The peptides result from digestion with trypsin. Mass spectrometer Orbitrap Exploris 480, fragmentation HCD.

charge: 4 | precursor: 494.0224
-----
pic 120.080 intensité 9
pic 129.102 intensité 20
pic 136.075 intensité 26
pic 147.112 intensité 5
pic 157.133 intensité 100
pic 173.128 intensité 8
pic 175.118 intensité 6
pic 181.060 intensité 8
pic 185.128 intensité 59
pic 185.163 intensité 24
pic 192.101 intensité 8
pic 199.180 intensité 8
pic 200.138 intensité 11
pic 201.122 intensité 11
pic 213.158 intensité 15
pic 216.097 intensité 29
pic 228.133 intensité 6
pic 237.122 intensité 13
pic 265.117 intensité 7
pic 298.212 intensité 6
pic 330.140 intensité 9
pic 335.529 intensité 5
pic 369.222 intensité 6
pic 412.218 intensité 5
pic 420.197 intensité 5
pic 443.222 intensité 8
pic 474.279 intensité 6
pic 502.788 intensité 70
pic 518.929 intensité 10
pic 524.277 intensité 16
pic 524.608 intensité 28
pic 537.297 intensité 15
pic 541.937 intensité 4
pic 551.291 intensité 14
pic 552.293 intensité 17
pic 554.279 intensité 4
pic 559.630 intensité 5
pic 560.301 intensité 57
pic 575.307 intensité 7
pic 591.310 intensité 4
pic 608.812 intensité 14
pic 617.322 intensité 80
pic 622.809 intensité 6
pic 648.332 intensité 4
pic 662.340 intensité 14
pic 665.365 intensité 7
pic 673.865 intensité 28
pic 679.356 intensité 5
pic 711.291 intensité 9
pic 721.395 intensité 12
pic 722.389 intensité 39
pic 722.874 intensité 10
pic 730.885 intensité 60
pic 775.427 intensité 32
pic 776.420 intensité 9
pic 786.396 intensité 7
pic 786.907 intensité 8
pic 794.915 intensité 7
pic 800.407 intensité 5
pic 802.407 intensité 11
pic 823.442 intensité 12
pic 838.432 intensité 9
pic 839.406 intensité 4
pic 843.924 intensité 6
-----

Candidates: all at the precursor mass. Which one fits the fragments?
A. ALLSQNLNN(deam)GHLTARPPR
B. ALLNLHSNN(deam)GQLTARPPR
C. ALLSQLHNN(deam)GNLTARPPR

Answer: A
Matching the b and y ions to the spectrum gives 13 for A, 5 for B and 7 for C.

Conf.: 98%
Annotation: 157.133 (a2), 173.128 (int LS-CO), 175.118 (y1), 185.128 (b2), 200.138 (int NL-CO), 201.122 (int LS), 216.097 (int SQ), 228.133 (int NL), 298.212 (b3), 330.140 (int SQN), 335.529 (y9³⁺), 369.222 (y3), 443.222 (int LSQN), 474.279 (y8²⁺), 502.788 (y9²⁺), 551.291 (y10-H2O²⁺), 560.301 (y10²⁺), 608.812 (y11-NH3²⁺), 617.322 (y11²⁺), 673.865 (y12²⁺), 730.885 (y13²⁺), 786.396 (y14-NH3²⁺), 794.915 (y14²⁺), 838.432 (y15²⁺)